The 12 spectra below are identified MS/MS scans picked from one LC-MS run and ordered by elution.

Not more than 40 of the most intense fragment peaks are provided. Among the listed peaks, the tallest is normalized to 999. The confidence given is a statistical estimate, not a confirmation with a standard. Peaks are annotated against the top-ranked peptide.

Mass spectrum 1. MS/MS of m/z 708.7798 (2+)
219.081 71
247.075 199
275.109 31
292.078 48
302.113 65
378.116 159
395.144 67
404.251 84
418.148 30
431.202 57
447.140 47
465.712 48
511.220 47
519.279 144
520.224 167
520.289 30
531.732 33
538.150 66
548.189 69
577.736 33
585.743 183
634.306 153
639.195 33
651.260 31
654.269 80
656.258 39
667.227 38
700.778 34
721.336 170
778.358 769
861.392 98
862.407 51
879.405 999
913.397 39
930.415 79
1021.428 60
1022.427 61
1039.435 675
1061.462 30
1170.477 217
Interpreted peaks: 404.251 y(4); 519.279 y(5); 634.306 y(6); 721.336 y(7); 778.358 y(8); 879.405 y(9); 1039.435 y(10); 520.224 y(10)^2; 1170.477 y(11); 585.743 y(11)^2; 651.260 y(12)^2; 247.075 b(2); 378.116 b(3); 538.150 b(4); 639.195 b(5); 861.392 y(9)-H2O; 431.202 y(9)-H2O^2; 1021.428 y(10)-H2O; 511.220 y(10)-H2O^2; 219.081 a(2); 292.078 internal MC(+57.02); 1022.427 y(10)-H2O+i
Proposed peptide: DMMC(+57.02)TGSDDGTVK, 99%
Molecular formula: C53H89N15O24S3
Precursor mass error: +5.9 ppm
Backbone bonds with an ion: 9 of 12

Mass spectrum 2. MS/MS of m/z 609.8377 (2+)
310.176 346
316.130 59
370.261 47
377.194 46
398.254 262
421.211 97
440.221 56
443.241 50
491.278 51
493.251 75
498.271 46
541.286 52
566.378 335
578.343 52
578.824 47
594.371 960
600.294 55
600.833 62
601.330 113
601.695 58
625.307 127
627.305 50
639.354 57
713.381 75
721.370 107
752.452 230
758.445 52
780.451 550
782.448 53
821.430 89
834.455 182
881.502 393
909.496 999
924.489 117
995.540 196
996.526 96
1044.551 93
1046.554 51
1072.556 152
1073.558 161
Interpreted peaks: 310.176 y(2); 625.307 y(4); 821.430 y(6); 398.254 b(3); 594.371 b(5); 780.451 b(6); 909.496 b(7); 1072.556 b(8); 421.211 y(3)-H2O; 1044.551 y(8)-H2O; 370.261 a(3); 566.378 a(5); 752.452 a(6); 881.502 a(7); 600.833 prec-H2O^2; 601.330 prec-NH3^2; 316.130 internal WE; 1073.558 b(8)+i
Proposed peptide: RQLPVWEYK, 98%
Molecular formula: C58H87N15O14
Precursor mass error: +4.2 ppm
Backbone bonds with an ion: 5 of 8

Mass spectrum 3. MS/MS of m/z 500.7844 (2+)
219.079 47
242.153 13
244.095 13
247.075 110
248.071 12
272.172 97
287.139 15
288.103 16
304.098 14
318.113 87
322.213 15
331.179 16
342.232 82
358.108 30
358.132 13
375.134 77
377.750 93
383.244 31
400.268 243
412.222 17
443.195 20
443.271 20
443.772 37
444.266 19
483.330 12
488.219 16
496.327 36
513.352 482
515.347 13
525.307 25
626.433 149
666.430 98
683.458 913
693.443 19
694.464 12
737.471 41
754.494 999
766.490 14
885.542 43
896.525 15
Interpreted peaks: 272.172 y(2); 400.268 y(3); 513.352 y(4); 626.433 y(5); 683.458 y(6); 342.232 y(6)^2; 754.494 y(7); 377.750 y(7)^2; 885.542 y(8); 443.271 y(8)^2; 247.075 b(2); 318.113 b(3); 375.134 b(4); 488.219 b(5); 383.244 y(3)-NH3; 496.327 y(4)-NH3; 666.430 y(6)-NH3; 737.471 y(7)-NH3; 219.079 a(2); 242.153 internal AGL
Proposed peptide: DMAGLLKPR, 99%
Molecular formula: C43H77N13O12S
Precursor mass error: +0.7 ppm
Backbone bonds with an ion: 7 of 8

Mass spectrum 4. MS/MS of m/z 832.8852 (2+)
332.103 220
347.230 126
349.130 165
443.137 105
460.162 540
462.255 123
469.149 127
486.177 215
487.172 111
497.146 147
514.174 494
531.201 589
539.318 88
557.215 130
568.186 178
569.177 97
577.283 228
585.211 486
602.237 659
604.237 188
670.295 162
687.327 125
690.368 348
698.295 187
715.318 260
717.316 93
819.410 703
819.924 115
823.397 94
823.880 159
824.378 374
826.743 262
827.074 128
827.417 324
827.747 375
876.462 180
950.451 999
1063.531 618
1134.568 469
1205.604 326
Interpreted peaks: 347.230 y(3); 462.255 y(4); 577.283 y(5); 690.368 y(6); 819.410 y(7); 950.451 y(8); 1063.531 y(9); 1134.568 y(10); 1205.604 y(11); 332.103 b(3); 460.162 b(4); 531.201 b(5); 602.237 b(6); 715.318 b(7); 443.137 b(4)-NH3; 514.174 b(5)-NH3; 585.211 b(6)-NH3; 698.295 b(7)-NH3; 687.327 a(7); 823.880 prec-H2O^2; 824.378 prec-NH3^2
Proposed peptide: C(+57.02)GNQAAIMELDDSLK, 99%
Molecular formula: C67H113N19O26S2
Precursor mass error: +0.8 ppm
Backbone bonds with an ion: 10 of 14

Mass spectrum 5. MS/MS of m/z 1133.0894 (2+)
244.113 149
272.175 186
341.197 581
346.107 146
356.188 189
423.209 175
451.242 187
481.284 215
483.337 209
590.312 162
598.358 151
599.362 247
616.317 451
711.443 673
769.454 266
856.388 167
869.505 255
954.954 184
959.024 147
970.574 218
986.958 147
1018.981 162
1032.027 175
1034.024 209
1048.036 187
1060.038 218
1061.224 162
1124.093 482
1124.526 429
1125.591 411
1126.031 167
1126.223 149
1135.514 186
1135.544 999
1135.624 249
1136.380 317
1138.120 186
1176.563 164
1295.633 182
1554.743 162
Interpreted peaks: 341.197 y(3); 616.317 y(5); 1295.633 y(11); 1554.743 y(14); 483.337 b(5); 598.358 b(6); 711.443 b(7); 869.505 b(9); 970.574 b(10); 1060.038 b(20)^2; 451.242 y(4)-H2O; 1124.093 prec-H2O^2
Proposed peptide: KAIGIDLGTTYSC(+57.02)VGIFQHGK, 90%
Molecular formula: C101H161N27O30S
Precursor mass error: +0.8 ppm
Backbone bonds with an ion: 8 of 20

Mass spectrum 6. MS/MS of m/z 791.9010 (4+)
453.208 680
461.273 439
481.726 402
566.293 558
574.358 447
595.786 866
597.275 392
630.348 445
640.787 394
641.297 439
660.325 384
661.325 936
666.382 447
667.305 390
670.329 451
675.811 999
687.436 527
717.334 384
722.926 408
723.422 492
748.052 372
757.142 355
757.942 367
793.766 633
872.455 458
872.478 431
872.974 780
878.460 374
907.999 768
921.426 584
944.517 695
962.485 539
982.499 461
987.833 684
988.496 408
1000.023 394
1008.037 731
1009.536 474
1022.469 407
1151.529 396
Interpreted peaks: 461.273 y(4); 574.358 y(5); 687.436 y(6); 757.942 y(14)^2; 872.478 y(16)^2; 907.999 y(17)^2; 1008.037 y(19)^2; 921.426 b(8); 1022.469 b(9); 675.811 b(12)^2; 872.974 y(16)^2+i
Proposed peptide: GFGFVHFETQEAADNAINKVNGMLLADKK, 90%
Molecular formula: C141H218N38O43S
Precursor mass error: -0.4 ppm
Backbone bonds with an ion: 9 of 28

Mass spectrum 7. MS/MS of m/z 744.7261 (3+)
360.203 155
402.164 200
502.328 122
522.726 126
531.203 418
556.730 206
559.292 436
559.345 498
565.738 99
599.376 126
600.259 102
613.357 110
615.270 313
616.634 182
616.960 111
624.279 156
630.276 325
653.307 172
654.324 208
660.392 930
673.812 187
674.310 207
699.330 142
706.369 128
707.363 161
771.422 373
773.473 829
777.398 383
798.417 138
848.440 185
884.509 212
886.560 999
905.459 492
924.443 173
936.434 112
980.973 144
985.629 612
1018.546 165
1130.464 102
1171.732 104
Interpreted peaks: 502.328 y(4); 559.345 y(5); 660.392 y(6); 773.473 y(7); 886.560 y(8); 985.629 y(9); 1171.732 y(11); 402.164 b(4); 531.203 b(5); 630.276 b(6); 1130.464 b(12)-H2O
Proposed peptide: SQDAEVGDGTTSVVLLTGEILK, 90%
Molecular formula: C95H162N24O37
Precursor mass error: +1.4 ppm
Backbone bonds with an ion: 10 of 21

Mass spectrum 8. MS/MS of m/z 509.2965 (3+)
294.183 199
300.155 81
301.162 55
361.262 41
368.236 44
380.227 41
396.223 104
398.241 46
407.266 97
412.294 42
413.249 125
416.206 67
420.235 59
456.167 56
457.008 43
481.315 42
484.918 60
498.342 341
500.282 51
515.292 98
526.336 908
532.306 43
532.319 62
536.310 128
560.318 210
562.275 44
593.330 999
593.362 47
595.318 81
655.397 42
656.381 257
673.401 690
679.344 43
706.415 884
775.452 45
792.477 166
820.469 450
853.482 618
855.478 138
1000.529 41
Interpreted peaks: 294.183 y(2); 407.266 y(3); 536.310 y(4); 593.330 y(5); 706.415 y(6); 853.482 y(7); 413.249 b(4); 526.336 b(5); 673.401 b(6); 820.469 b(7); 560.318 b(10)^2; 396.223 b(4)-NH3; 655.397 b(6)-H2O; 656.381 b(6)-NH3; 498.342 a(5); 792.477 a(7); 300.155 internal IGE; 398.241 internal LGNI
Proposed peptide: KLGNIFFIGELFK, 99%
Molecular formula: C76H116N16O17
Precursor mass error: -1.8 ppm
Backbone bonds with an ion: 8 of 12

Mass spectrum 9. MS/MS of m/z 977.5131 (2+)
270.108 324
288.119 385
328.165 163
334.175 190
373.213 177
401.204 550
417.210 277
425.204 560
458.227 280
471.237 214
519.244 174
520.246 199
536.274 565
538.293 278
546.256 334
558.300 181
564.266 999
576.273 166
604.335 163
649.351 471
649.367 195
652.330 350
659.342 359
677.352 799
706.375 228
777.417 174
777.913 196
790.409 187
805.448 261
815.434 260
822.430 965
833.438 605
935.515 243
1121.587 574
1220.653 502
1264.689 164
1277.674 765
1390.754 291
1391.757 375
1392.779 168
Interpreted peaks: 425.204 y(3); 538.293 y(4); 652.330 y(5); 822.430 y(7); 935.515 y(8); 1121.587 y(10); 1220.653 y(11); 1277.674 y(12); 1390.754 y(13); 777.417 y(14)^2; 288.119 b(3); 401.204 b(4); 564.266 b(5); 677.352 b(6); 833.438 b(8); 270.108 b(3)-H2O; 546.256 b(5)-H2O; 659.342 b(6)-H2O; 815.434 b(8)-H2O; 536.274 a(5); 649.351 a(6); 805.448 a(8); 334.175 internal YLG; 777.913 y(14)^2+i; 1391.757 y(13)+i
Proposed peptide: GTELYLGVDALGLNIYDK, 99%
Molecular formula: C89H140N20O29
Precursor mass error: +1.1 ppm
Backbone bonds with an ion: 11 of 17

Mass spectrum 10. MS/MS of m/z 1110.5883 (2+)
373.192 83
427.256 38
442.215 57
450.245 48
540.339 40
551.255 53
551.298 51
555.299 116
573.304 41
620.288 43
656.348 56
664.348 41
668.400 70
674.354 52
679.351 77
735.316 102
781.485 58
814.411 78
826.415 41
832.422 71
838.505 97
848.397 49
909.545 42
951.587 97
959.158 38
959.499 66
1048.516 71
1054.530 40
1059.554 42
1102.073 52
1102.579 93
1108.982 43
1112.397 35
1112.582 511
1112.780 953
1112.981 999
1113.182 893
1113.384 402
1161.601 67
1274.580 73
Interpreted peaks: 620.288 y(5); 735.316 y(6); 848.397 y(7); 1048.516 y(9); 1161.601 y(10); 373.192 b(3); 573.304 b(5); 674.354 b(6); 832.422 b(8); 1059.554 b(11); 442.215 b(4)-H2O; 555.299 b(5)-H2O; 656.348 b(6)-H2O; 814.411 b(8)-H2O
Proposed peptide: MQLSITSAGGILSLLDENTEK, 90%
Molecular formula: C94H162N24O35S
Precursor mass error: +11.9 ppm
Backbone bonds with an ion: 9 of 20
Further peaks fit a co-eluting peptide: ALLELQLQQEDLFQTFQR, 2+, precursor 1110.59. Ions: 427.256 b(4); 450.245 y(3); 540.339 b(5); 551.298 y(4); 668.400 b(6); 679.351 y(5); 781.485 b(7); 826.415 y(6); 909.545 b(8); 1054.530 y(8)

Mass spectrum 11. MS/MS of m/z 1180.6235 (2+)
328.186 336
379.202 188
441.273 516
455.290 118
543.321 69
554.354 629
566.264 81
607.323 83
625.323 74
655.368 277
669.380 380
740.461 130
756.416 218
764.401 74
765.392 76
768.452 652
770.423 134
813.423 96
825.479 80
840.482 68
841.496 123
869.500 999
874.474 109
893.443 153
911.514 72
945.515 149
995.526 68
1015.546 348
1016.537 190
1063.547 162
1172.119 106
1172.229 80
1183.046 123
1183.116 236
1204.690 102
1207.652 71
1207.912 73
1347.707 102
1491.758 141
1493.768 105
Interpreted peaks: 379.202 y(3); 764.401 y(8); 893.443 y(9); 1063.547 y(11); 1491.758 y(15); 328.186 b(3); 441.273 b(4); 554.354 b(5); 669.380 b(6); 768.452 b(7); 869.500 b(8); 740.461 a(7); 1172.119 prec-NH3^2; 455.290 internal LLID
Proposed peptide: DVLLIDVTPLSMGIETAGGVMTK, 90%
Molecular formula: C103H178N24O34S2
Precursor mass error: -2.3 ppm
Backbone bonds with an ion: 10 of 22

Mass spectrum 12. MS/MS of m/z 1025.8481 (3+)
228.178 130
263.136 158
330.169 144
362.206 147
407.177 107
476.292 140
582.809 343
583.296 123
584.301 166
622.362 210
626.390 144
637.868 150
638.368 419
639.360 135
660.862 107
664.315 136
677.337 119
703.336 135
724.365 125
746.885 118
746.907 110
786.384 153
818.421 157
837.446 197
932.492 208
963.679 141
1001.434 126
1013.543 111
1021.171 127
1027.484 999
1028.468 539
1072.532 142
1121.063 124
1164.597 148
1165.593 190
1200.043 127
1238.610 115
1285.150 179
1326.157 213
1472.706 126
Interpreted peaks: 724.365 y(6); 837.446 y(7); 1164.597 y(10); 582.809 y(10)^2; 1072.532 y(18)^2; 263.136 b(2); 362.206 b(3); 622.362 b(5); 932.492 b(7); 703.336 y(12)-H2O^2; 407.177 internal FVC(+57.02); 1165.593 y(10)+i
Proposed peptide: YVVLFFYPLDFTFVC(+57.02)PTEIISFSDR, 90%
Molecular formula: C150H211N29O39S
Precursor mass error: +2.8 ppm
Backbone bonds with an ion: 7 of 24

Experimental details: The sample under study is from Adineta vaga. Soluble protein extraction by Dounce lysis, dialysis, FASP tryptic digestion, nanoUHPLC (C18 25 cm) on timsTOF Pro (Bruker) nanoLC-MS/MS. Sample conditions: material: whole animal soluble protein extract. Cleaved with trypsin. Acquired on timsTOF Pro.